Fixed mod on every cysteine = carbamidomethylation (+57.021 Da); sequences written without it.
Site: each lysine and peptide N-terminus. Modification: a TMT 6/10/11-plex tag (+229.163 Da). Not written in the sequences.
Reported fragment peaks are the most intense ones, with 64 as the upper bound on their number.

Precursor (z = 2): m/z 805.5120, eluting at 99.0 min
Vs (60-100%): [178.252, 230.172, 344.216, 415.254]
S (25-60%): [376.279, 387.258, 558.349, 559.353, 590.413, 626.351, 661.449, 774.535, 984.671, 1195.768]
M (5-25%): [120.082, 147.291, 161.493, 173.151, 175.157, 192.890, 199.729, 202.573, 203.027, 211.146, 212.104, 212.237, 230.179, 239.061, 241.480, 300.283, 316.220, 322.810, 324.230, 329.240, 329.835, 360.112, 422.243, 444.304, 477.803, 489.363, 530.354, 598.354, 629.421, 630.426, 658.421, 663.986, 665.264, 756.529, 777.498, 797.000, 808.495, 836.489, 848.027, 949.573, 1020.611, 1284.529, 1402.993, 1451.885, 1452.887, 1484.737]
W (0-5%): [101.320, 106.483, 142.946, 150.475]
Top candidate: NAPNPILATLK (very strong)
Elemental formula: C68[13C]8H130N16[15N]2O19
Monoisotopic mass: 1608.9969 Da
Error: +7.8 ppm
Matched intensity: 58%
Backbone bonds with an ion: 8 of 10
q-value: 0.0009
Protein: NADH dehydrogenase (Quinone) (Dhaf_1397, B8FNS8)
Species: Desulfitobacterium hafniense
Measured neutral mass: 1609.009 Da
Peptide ends: one end was not made by the enzyme
Order not shown by the fragments: P3-N4, P5-I6
What each peak is: {"int. PI": 211.146, "int. PN": 212.104, "intact tag": 230.172, "a1": 316.220, "int. PIL": 324.230, "b1": 344.216, "y1": 376.279, "a2": 387.258, "b2": 415.254, "int. PNPI": 422.243, "y2": 489.363, "y3": 590.413, "a4": 598.354, "b4": 626.351, "y4": 661.449, "y5-H2O": 756.529, "y5": 774.535, "precursor-NH3^2": 797.000, "a6": 808.495, "b6": 836.489, "b7": 949.573, "y7": 984.671, "b8": 1020.611, "y9": 1195.768}

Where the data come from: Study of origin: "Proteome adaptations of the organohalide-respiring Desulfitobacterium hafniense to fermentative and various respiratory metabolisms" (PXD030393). The sample originates from Desulfitobacterium hafniense DCB-2. Cleaved with trypsin. Mass spectrometer Orbitrap Fusion Lumos, fragmentation HCD.